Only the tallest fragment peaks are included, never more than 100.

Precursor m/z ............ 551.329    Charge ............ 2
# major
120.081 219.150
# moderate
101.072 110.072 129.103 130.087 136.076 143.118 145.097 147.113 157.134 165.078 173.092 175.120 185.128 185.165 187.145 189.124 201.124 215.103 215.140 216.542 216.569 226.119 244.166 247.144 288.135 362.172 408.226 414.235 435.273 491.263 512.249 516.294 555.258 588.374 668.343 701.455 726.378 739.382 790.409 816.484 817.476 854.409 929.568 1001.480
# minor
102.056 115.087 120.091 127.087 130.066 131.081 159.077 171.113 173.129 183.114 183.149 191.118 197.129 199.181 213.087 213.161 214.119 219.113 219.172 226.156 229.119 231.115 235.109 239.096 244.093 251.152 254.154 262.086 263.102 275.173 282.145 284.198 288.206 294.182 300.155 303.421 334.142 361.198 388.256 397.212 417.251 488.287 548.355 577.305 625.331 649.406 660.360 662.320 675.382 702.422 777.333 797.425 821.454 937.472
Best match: TAIDLSLLGAK 90%
Mods: none | Calculated mass: 1100.6441 Da | Cleavages seen: 7 of 10 | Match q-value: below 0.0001 | Protein: [F-actin]-monooxygenase MICAL3 (MICAL3, Q7RTP6) | Protein positions: 101-111 | Observed mass: 1100.643 Da | Order taken from the database: T1-A2, S6-L7, G9-A10
Peak annotations: 129.103: y1-H2O, 130.087: y1-NH3, 145.097: a2, 147.113: y1, 173.092: b2, 201.124: y2-NH3, 275.173: y3, 388.256: y4, 588.374: y6, 701.455: y7, 816.484: y8, 929.568: y9

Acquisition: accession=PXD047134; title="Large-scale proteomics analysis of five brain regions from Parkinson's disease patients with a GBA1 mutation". The biological source of the sample is Homo sapiens. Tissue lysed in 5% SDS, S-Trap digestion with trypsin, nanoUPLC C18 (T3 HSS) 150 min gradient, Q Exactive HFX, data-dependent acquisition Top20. The sample: material: brain tissue; clinical group: idiopathic Parkinson's disease. Proteins were cut into peptides with trypsin. Fragmentation method: HCD.